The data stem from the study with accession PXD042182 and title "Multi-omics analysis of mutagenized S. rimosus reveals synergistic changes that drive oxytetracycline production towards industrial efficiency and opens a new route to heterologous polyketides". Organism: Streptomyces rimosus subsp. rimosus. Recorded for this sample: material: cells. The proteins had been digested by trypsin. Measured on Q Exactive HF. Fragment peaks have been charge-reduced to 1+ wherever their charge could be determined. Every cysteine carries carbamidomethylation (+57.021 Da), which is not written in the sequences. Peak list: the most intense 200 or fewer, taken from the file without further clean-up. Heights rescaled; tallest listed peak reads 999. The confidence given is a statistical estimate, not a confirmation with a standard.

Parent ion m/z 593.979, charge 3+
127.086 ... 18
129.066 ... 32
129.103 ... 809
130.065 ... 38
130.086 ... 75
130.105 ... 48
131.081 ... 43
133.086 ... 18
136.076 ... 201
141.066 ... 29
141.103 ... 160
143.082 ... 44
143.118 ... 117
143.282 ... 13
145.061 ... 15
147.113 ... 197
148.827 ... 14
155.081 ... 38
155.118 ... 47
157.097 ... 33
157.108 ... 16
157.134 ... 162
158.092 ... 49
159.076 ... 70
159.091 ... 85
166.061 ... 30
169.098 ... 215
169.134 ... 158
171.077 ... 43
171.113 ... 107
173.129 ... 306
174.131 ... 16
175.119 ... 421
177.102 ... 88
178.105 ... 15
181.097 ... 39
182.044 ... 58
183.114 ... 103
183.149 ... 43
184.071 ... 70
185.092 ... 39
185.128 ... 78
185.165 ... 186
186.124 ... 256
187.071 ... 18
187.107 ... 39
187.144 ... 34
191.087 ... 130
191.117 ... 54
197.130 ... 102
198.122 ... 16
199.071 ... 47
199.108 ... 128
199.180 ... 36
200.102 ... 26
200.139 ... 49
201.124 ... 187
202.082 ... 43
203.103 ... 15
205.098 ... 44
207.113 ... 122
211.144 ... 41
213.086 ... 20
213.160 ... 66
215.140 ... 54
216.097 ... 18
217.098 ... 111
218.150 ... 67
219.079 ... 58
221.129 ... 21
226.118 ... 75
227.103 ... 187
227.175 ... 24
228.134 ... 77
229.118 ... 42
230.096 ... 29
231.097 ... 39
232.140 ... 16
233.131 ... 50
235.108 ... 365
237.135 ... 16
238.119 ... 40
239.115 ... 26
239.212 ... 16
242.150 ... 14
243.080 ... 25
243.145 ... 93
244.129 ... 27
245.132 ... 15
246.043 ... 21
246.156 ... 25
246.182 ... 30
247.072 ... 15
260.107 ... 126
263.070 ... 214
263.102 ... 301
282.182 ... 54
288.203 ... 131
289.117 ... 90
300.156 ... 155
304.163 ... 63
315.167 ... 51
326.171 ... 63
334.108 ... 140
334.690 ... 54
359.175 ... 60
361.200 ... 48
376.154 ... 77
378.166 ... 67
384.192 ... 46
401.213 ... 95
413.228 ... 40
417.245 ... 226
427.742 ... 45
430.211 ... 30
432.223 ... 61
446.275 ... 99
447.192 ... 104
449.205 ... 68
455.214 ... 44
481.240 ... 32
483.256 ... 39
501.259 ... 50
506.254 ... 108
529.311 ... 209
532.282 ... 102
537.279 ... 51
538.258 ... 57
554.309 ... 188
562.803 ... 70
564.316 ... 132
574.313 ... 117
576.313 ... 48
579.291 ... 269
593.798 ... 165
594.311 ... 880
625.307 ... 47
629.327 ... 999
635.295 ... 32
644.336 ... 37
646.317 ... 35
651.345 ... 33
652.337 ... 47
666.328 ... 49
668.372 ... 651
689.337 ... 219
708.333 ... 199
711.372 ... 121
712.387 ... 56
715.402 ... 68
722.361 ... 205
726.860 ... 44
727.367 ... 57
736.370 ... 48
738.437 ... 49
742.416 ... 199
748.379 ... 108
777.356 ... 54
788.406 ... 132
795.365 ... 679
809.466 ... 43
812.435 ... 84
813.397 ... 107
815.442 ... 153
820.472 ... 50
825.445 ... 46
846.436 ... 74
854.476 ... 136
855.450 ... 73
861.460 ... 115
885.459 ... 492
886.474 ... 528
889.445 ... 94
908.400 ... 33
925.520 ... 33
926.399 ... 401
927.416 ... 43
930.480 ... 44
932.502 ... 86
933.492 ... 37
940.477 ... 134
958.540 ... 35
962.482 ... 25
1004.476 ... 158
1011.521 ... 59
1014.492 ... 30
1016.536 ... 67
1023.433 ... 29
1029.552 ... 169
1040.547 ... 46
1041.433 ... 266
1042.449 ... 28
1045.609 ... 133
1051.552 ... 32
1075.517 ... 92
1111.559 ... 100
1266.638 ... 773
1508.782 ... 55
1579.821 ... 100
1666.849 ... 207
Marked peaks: 147.113 (y(1) +K) | 218.150 (y(2) +A) | 417.245 (y(5) +GAA) | 564.316 (y(6) +F) | 812.435 (y(8) +TF) | 925.520 (y(9) +L) | 1040.547 (y(10) +D) | 1266.638 (y(12) +PE) | 1508.782 (y(15) +GGK) | 1579.821 (y(16) +A) | 1666.849 (y(17) +S) | 201.124 (b(2) +IS) | 129.103 (y(1)-H2O) | 130.086 (y(1)-NH3) | 200.139 (y(2)-H2O) | 625.307 (y(12)-NH3++) | 183.114 (b(2)-H2O) | 1051.552 (b(11)-H2O) | 173.129 (a(2)) | 130.105 (y(1)-H2O isotope) | 174.131 (a(2) isotope)
Call: ISAGGKPEDLTFFGAAAK [almost certain]
Modifications: none
Monoisotopic mass: 1778.9203 Da
Share of listed intensity explained: 16%
Cleavages seen: 11 of 17
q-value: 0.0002
Species: Streptomyces rimosus
Neutral mass: 1778.915 Da
Order not fixed by the main ion series: G4-K6, P7-E8, T11-F12, G14-A16